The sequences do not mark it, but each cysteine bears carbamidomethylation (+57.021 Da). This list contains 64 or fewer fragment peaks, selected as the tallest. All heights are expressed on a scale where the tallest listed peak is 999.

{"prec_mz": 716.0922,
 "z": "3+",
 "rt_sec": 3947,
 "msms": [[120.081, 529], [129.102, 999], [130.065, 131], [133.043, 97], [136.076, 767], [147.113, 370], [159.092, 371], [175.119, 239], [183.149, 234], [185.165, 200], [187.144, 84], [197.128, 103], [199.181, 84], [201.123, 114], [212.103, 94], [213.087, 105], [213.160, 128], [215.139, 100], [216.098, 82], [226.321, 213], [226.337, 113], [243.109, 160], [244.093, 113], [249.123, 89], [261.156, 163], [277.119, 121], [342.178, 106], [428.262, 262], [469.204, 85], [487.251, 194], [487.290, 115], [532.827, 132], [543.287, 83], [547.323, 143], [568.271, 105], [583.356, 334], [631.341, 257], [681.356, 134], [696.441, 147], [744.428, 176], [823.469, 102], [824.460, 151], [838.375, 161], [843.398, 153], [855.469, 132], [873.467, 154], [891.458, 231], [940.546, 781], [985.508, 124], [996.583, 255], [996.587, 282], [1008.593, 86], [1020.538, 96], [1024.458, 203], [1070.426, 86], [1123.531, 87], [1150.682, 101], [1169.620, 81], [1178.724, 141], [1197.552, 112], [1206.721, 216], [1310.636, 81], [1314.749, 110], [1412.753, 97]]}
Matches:
1. VRLVDIKGDPIPNEQVLIK (confidence 90%)
Mass error: +1.2 ppm | Bond coverage: 7 of 18 | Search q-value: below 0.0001
Labelled peaks:
b2-NH3²⁺ 120.081
y1-H2O 129.102
y1 147.113
y3²⁺ 187.144
internal PNEQ 469.204
b10²⁺ 547.323
internal PNEQV 568.271
b5 583.356
internal PNEQVL 681.356
b6 696.441
y8 940.546
b9 996.583
y10 1150.682
a11 1178.724
b11 1206.721

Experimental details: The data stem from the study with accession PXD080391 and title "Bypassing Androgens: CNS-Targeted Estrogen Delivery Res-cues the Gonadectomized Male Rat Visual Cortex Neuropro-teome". The biological material was derived from Rattus norvegicus. The sample: strain: Brown Norway; material: visual cortex; treatment: orchiectomy. The digesting enzyme was trypsin. The measurements were made on Orbitrap Exploris 480.